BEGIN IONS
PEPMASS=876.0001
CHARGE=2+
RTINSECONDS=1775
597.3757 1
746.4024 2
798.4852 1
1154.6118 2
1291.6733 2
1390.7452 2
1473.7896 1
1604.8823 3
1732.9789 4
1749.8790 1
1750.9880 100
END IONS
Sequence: LLNSITRPGSDHVTLK [90%]
Modifications: none | Elemental formula: C76H131N23O24 | Precursor error: +6.8 ppm | Intensity explained: 96% | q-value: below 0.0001 | Measured neutral mass: 1749.986 Da | Stretches of unproven order: L1-R7, P8-D11
Peak annotations: 1750.9880 is prec | 1604.8823 is b15 | 1390.7452 is b13 | 1154.6118 is b11 | 746.4024 is b14^2 | 1291.6733 is b12 | 597.3757 is y5 | 1473.7896 is b14-H2O | 798.4852 is b7

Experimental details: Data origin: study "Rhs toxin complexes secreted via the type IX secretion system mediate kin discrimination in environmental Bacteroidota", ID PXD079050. Species sampled: Chryseobacterium nematophagum. Conditions of this sample: material: culture supernatant (secreted proteins); time: overnight culture; extract: TCA precipitation. Digestion was done with trypsin. Instrument used: timsTOF HT.